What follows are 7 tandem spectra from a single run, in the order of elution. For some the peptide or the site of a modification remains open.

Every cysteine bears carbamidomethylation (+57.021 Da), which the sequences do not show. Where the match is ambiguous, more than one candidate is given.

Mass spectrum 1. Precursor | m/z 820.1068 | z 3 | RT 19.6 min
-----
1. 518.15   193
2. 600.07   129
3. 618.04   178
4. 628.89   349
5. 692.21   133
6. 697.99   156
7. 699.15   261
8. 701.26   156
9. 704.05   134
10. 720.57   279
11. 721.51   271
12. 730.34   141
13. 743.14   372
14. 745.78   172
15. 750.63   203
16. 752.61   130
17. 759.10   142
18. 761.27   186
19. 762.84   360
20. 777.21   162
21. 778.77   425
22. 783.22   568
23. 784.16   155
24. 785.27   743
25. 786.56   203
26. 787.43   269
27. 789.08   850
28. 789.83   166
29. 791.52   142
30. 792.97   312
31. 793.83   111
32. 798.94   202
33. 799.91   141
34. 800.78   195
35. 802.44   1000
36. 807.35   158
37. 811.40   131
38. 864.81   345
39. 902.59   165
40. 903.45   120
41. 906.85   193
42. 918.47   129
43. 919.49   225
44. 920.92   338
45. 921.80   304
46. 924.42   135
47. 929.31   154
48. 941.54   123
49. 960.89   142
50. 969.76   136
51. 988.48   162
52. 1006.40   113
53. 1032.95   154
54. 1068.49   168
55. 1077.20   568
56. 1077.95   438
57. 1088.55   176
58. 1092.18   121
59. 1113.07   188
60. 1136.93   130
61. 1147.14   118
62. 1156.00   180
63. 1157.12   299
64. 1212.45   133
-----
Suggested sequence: unassigned

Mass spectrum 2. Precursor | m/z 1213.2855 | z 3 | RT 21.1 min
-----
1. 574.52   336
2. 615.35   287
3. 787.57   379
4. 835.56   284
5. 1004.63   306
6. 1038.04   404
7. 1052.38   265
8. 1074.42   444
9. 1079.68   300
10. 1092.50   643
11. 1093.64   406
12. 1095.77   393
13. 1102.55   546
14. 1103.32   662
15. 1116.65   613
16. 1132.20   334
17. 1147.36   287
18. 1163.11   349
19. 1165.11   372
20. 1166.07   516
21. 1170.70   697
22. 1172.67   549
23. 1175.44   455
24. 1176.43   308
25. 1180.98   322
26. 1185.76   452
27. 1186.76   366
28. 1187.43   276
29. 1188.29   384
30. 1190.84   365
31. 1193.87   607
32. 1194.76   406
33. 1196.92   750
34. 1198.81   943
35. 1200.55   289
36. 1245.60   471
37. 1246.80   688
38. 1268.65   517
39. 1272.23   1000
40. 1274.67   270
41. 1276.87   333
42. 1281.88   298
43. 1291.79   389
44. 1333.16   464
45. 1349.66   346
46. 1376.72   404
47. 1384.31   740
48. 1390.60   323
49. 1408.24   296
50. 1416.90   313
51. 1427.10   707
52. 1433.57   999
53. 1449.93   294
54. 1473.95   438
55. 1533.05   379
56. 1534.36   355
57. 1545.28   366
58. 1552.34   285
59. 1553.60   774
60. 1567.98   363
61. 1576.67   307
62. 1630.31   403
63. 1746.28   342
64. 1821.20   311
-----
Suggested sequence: ENTSTPAAVGFGISTPEQAESISAYADGVIVGSAIVK picked at isotope +1
Match confidence: toss-up
Peak annotations:
| m/z | ion |
|---|---|
| 1433.57 | y(29)^2 or b(15) |
| 1196.92 | y(24)^2 |
| 1102.55 | y(22)^2 |
| 1245.60 | b(13) |
| 1473.95 | b(30)-H2O^2 |
| 1038.04 | b(21)^2 |
| 1376.72 | b(28)^2 |
| 1291.79 | y(13) |
| 1746.28 | b(36)^2 |
| 574.52 | y(6) |
| 1281.88 | y(26)^2 or b(26)-H2O^2 |
| 1449.93 | y(15) |
| 1274.67 | y(13)-NH3 |

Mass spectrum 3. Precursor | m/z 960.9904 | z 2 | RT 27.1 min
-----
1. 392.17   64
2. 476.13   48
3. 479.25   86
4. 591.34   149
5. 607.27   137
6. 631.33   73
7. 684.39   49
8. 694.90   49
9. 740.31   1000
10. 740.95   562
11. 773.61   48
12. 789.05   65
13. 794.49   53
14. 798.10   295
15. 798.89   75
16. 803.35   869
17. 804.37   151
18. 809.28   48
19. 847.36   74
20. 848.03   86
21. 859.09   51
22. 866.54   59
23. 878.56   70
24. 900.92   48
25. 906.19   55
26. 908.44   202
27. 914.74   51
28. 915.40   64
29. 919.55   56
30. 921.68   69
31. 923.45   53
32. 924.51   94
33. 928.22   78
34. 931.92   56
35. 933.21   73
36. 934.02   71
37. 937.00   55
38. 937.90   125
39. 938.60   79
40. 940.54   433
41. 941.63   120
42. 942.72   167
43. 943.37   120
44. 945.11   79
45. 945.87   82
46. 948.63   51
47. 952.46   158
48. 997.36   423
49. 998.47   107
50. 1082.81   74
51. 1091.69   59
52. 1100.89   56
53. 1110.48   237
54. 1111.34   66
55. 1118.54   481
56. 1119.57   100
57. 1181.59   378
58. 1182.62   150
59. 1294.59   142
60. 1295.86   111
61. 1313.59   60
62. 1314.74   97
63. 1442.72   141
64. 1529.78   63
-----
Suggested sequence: LNVN(+0.98)GGAIALGHPVGASGCR
Match confidence: toss-up
Peak annotations:
| m/z | ion |
|---|---|
| 740.31 | b(8) |
| 803.35 | y(8) |
| 1118.54 | b(12) |
| 940.54 | y(9) |
| 997.36 | y(10) |
| 1181.59 | y(12) |
| 798.10 | y(17)^2 |
| 1110.48 | y(11) |
| 804.37 | y(8) 13C |
| 1182.62 | y(12) 13C |
| 591.34 | y(12)^2 |
| 1294.59 | y(13) |
| 1442.72 | b(16) |
| 607.27 | y(6) |
| 941.63 | y(9) 13C |
| 998.47 | y(10) 13C |
| 1119.57 | b(12) 13C |
| 1314.74 | b(14) |
| 924.51 | b(10) |
| 479.25 | y(4) |
| 847.36 | y(18)^2 |
| 1111.34 | y(11) 13C |
| 392.17 | y(3) |
| 1529.78 | b(17) |
| 794.49 | b(9)-NH3 |
| 923.45 | y(9)-NH3 |

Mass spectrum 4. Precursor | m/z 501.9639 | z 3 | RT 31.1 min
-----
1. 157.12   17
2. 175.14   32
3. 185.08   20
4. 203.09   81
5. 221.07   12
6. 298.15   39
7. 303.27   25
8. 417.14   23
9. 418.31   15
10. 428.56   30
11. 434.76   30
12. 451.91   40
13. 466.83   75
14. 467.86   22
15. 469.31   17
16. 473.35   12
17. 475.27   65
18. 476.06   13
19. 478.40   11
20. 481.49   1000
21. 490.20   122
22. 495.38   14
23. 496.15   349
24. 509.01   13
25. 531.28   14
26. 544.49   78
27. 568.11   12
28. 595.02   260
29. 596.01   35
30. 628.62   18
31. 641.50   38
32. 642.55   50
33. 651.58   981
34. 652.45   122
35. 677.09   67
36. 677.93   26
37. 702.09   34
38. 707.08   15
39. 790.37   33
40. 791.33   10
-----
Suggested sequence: TTLTAAITTVLN(+0.98)KR
Match confidence: near certain
Mods: deamidation on N12; Chemical formula: C65H118N18O22; Calculated mass: 1502.8668 Da; Error: +2.0 ppm; Backbone bonds with an ion: 5 of 13; Stretches of unproven order: A5-N12, K13-R14
Peak annotations:
| m/z | ion |
|---|---|
| 651.58 | y(12)^2 |
| 496.15 | prec-H2O^3 |
| 595.02 | y(11)^2 |
| 203.09 | b(2) |
| 642.55 | y(12)-H2O^2 |
| 298.15 | b(3)-H2O |
| 702.09 | y(13)^2 |
| 434.76 | y(12)^3 |
| 303.27 | y(2) |
| 417.14 | b(4) |
| 185.08 | b(2)-H2O |

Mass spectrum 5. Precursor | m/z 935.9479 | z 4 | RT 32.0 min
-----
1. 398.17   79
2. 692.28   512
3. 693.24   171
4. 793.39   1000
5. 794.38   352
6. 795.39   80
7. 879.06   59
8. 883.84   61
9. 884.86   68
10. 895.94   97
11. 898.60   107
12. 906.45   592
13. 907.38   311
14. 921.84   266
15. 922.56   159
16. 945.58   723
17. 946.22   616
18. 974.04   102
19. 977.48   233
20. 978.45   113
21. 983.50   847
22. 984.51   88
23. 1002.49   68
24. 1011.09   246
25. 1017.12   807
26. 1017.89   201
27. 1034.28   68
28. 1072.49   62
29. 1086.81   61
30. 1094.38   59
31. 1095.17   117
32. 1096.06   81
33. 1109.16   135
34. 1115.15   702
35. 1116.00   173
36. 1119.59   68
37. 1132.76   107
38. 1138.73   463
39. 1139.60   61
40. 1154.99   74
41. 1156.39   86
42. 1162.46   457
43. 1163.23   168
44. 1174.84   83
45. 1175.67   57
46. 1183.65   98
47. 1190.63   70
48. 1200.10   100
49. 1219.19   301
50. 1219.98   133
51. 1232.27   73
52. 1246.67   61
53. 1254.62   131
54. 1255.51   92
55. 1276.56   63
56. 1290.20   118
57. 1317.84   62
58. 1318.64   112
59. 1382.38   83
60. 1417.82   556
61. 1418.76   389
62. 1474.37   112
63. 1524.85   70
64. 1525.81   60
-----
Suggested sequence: AAIAAGADGVMIEVHNKPEEALCDGDQAITPDAFDK picked at isotope +1
Match confidence: very likely
Mods: only the fixed ones; Chemical formula: C159H251N43O57S2; Calculated mass: 3738.7505 Da; Backbone bonds with an ion: 12 of 35; Stretches of unproven order: G6-A7, D8-E20, A21-C23, G25-Q27, P31-K36
Peak annotations:
| m/z | ion |
|---|---|
| 793.39 | y(7) |
| 983.50 | b(29)^3 |
| 1017.12 | b(30)^3 |
| 945.58 | b(28)^3 |
| 1115.15 | y(31)^3 |
| 906.45 | y(8) |
| 1417.82 | b(28)^2 |
| 692.28 | y(6) |
| 1138.73 | y(32)^3 |
| 1162.46 | y(33)^3 |
| 794.38 | y(7) 13C |
| 907.38 | y(8) 13C |
| 921.84 | b(27)^3 |
| 977.48 | y(9) |
| 693.24 | y(6) 13C |
| 978.45 | y(9) 13C |
| 1474.37 | b(29)^2 |
| 1200.10 | y(34)^3 |
| 1174.84 | b(23)^2 |
| 1382.38 | b(27)^2 |
| 398.17 | b(5) |
| 1232.27 | b(24)^2 |
| 1524.85 | b(30)^2 |
| 1002.49 | b(20)^2 |
| 1276.56 | y(23)-H2O^2 |
| 1072.49 | y(29)^3 |

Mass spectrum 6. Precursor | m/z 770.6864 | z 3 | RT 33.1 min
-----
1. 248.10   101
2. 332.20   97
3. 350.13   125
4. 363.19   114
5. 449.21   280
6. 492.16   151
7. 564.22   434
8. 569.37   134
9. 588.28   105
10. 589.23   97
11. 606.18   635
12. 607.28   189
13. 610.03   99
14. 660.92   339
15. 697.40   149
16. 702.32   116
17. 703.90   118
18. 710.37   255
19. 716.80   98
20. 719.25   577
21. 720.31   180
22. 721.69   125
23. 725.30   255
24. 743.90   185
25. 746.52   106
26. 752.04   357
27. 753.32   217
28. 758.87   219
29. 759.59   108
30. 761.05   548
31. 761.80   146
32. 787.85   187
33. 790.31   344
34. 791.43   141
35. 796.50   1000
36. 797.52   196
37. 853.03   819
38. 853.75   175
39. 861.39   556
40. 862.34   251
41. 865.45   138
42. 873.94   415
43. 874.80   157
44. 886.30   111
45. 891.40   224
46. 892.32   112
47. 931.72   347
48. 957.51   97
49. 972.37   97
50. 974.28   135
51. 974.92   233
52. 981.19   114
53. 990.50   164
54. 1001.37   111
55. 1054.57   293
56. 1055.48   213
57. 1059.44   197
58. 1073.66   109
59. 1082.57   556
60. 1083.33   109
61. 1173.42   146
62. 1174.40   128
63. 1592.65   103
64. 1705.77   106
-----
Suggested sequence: TTFVDPDDPANFEAAINEN(+0.98)TK
Match confidence: very likely
Could also be: TTFVDPDDPANFEAAIN(+0.98)ENTK, long shot
Localization is not certain.
Mods: deamidation on N19; Chemical formula: C100H148N24O39; Calculated mass: 2309.0336 Da; Error: +1.7 ppm; Backbone bonds with an ion: 16 of 20; Taxon: Eubacterium limosum; Stretches of unproven order: P6-D8, P9-A10
Peak annotations, assuming the first:
| m/z | ion |
|---|---|
| 796.50 | b(15)^2 |
| 853.03 | b(16)^2 |
| 606.18 | y(5) |
| 719.25 | y(6) |
| 861.39 | y(8) |
| 1082.57 | b(20)^2 |
| 761.05 | b(14)^2 |
| 564.22 | b(5) |
| 873.94 | y(16)^2 |
| 752.04 | b(14)-H2O^2 |
| 931.72 | y(17)^2 |
| 790.31 | y(7) |
| 660.92 | b(12)^2 |
| 1054.57 | y(19)^2 |
| 449.21 | b(4) |
| 710.37 | y(13)^2 |
| 725.30 | b(13)^2 |
| 862.34 | y(8) 13C |
| 974.92 | b(18)^2 |
| 891.40 | b(8) |
| 758.87 | y(14)-H2O^2 |
| 1059.44 | b(10) |
| 607.28 | y(5) 13C |
| 720.31 | y(6) 13C |
| 990.50 | y(9) |
| 492.16 | y(4) |
| 1173.42 | b(11) |
| 791.43 | y(7) 13C |
| 569.37 | y(10)^2 |
| 1174.40 | b(11) 13C |
| 350.13 | b(3) |
| 702.32 | y(6)-NH3 |
| 363.19 | y(3) |
| 981.19 | y(18)^2 |
| 892.32 | b(8) 13C |
| 1073.66 | b(20)-H2O^2 |
| 588.28 | y(5)-H2O |
| 248.10 | y(2) |
| 332.20 | b(3)-H2O |

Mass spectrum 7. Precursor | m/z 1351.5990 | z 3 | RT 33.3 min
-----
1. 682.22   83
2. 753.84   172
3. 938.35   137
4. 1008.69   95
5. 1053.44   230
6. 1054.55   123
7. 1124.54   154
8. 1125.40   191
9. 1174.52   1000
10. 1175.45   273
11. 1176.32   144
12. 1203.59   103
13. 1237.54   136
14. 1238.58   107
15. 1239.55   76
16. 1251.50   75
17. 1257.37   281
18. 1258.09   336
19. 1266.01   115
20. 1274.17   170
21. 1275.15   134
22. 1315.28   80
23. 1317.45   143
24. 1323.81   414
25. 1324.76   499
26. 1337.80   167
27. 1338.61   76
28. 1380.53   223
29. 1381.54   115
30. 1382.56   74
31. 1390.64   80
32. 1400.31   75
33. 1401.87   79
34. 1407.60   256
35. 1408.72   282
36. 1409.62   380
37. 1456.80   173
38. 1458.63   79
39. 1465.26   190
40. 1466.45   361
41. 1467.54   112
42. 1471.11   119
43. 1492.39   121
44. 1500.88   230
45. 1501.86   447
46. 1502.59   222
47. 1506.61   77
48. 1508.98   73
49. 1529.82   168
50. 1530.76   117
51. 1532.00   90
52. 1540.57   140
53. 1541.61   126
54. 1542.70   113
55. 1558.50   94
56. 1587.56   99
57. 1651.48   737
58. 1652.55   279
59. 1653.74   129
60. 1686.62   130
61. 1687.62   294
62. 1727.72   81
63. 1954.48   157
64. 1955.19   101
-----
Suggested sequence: HIGDCVAPCQLECPGQTDCQGYVGLIAN(+0.98)GEYEEAIK
Match confidence: very likely
Mods: deamidation on N28; Chemical formula: C170H262N46O61S4; Calculated mass: 4051.7696 Da; Error: +1.4 ppm; Backbone bonds with an ion: 12 of 35; Stretches of unproven order: H1-V6, A7-Q10, P14-Y22, G24-L25, G29-E30, Y31-K36
Peak annotations:
| m/z | ion |
|---|---|
| 1651.48 | b(30)^2 |
| 1323.81 | b(23)^2 |
| 1408.72 | b(25)^2 |
| 1257.37 | y(23)^2 |
| 1407.60 | y(13) |
| 1500.88 | b(27)^2 |
| 1053.44 | y(9) |
| 1380.53 | b(12) |
| 1465.26 | b(26)^2 |
| 753.84 | y(14)^2 |
| 1274.17 | b(22)^2 |
| 1124.54 | y(10) |
| 1540.57 | b(13) |
| 938.35 | y(8) |
| 1237.54 | y(11) |
| 1686.62 | y(30)^2 |
| 1541.61 | b(13) 13C |
| 1054.55 | y(9) 13C |
| 1381.54 | b(12) 13C |
| 1238.58 | y(11) 13C |
| 1558.50 | b(28)^2 |
| 682.22 | b(6) |
| 1390.64 | y(13)-NH3 |
| 1458.63 | y(26)^2 |
| 1401.87 | y(25)^2 |
| 1506.61 | y(14) |
| 1251.50 | b(11) |

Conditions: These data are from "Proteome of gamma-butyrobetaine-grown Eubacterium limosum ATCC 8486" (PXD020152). Sample source (organism): Eubacterium limosum. Conditions of this sample: strain: ATCC 8486; genome: CP019962.1; material: cells; treatment: gamma-butyrobetaine as growth substrate; dose: 50 mM; medium: defined anaerobic low salt medium. Proteolytic enzyme: trypsin. The mass spectrometer was Orbitrap Fusion. Fragment masses are of low resolution, good to about 0.5 m/z.